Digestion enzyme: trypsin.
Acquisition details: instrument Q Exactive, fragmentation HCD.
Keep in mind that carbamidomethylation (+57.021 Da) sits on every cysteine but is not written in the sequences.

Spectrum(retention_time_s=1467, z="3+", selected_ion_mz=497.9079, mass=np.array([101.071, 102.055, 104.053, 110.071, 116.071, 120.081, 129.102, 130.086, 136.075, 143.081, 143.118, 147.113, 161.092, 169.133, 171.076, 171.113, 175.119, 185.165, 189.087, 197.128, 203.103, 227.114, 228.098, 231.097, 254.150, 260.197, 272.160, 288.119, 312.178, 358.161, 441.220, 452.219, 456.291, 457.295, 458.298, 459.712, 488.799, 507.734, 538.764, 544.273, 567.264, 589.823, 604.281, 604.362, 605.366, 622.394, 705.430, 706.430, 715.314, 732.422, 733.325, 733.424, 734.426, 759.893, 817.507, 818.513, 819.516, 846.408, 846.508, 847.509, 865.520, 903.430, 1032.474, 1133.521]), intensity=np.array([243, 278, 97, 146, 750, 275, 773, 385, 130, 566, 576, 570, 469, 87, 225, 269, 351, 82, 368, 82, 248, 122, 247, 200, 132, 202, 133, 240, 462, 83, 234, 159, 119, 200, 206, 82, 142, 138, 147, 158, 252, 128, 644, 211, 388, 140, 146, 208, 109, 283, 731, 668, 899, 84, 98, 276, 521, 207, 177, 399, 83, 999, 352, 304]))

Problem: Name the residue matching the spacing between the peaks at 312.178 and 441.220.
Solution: gap=129.042; residue=glutamate (E); residue mass=129.043

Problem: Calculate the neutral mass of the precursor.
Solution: Taking the proton mass 1.00728 off the m/z and then multiplying by 3 gives 1490.702 Da.

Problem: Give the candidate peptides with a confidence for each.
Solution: STGLTEGLEYEHR - 99%

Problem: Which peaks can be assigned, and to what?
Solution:
mz,ion
102.055,immonium E
110.071,immonium H
136.075,immonium Y
161.092,a2
171.076,b2-18
175.119,y1
189.087,b2
228.098,b3-18
254.150,internal TGL-18
272.160,internal TGL
288.119,internal TEG
312.178,y2
358.161,y5-18^2+
441.220,y3
452.219,y7^2+
507.734,y8-18^2+
567.264,y9^2+
604.281,y4
715.314,y5-18
733.325,y5
846.408,y6
903.430,y7
1032.474,y8
1133.521,y9

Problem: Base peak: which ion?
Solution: Peak at m/z 903.430, assigned y7: the last 7 residues (GLEYEHR), charge 1+.

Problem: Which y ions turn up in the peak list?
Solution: y1, y2, y3, y4, y5, y6, y7, y8 and y9.

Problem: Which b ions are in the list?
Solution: b2.

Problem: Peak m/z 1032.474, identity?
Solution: m/z: 1032.474 | Ion: y8 | Description: the last 8 residues (EGLEYEHR), charge 1+